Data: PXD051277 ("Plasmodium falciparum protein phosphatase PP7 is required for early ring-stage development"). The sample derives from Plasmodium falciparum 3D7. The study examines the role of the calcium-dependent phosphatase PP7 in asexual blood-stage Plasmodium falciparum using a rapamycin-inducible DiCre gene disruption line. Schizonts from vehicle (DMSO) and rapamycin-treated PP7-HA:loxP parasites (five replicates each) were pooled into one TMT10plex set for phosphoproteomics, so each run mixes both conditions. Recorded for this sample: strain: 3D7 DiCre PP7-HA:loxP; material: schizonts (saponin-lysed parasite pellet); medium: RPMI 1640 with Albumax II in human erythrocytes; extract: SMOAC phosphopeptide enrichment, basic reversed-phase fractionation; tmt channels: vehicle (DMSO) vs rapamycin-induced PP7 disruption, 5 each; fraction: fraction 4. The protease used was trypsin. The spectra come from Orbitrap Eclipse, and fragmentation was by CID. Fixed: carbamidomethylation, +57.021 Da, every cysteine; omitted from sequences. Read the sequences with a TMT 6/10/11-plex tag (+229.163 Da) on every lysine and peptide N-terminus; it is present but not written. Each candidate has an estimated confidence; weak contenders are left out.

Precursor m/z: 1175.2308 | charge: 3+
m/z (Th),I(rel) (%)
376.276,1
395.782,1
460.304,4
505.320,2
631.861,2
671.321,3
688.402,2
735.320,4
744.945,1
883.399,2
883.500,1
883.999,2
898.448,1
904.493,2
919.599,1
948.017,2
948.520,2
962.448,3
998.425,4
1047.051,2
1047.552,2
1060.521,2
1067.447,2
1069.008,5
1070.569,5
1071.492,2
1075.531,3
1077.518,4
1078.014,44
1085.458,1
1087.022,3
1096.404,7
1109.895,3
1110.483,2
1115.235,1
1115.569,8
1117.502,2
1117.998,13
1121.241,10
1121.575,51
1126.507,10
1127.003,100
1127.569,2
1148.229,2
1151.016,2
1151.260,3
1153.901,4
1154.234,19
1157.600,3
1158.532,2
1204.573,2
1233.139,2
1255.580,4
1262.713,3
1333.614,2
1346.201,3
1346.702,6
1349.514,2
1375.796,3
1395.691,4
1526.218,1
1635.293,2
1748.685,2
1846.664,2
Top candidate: NEM[Oxidation]DNIIEEES[Phospho]EYNIINNDEGKK
Estimated probability: 0.90
Other possibilities: nothing close
Modifications: oxidation on M3 and phosphorylation on S11 | Calculated mass: 3522.6682 Da | Bond coverage: 14 of 22 | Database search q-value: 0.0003 | Protein: Uncharacterized protein (PF3D7_1435600, Q8ILA8) | Taxon: Plasmodium falciparum | Residues whose order the peaks leave open: N1-E2, M3-D4, N5-I6, E10-S11, Y13-N14, N17-D19, G21-K22
Peaks accounted for: 376.276 [y1], 395.782 [y3^2], 460.304 [y4^2], 631.861 [y7^2], 671.321 [b4-CH4SO], 688.402 [y8^2], 735.320 [b4], 744.945 [y9^2], 883.500 [y11^2], 883.999 [y11^2+i], 898.448 [b6-CH4SO], 919.599 [y4], 948.017 [y12^2], 948.520 [y12^2+i], 962.448 [b6], 1047.051 [y14-H3PO4^2], 1047.552 [y14-H3PO4^2+i], 1075.531 [b7], 1153.901 [parent-CH4SO^3], 1204.573 [b8], 1262.713 [y7], 1333.614 [b9], 1346.201 [y19-H3PO4^2], 1346.702 [y19-H3PO4^2+i], 1375.796 [y8], 1526.218 [y21^2]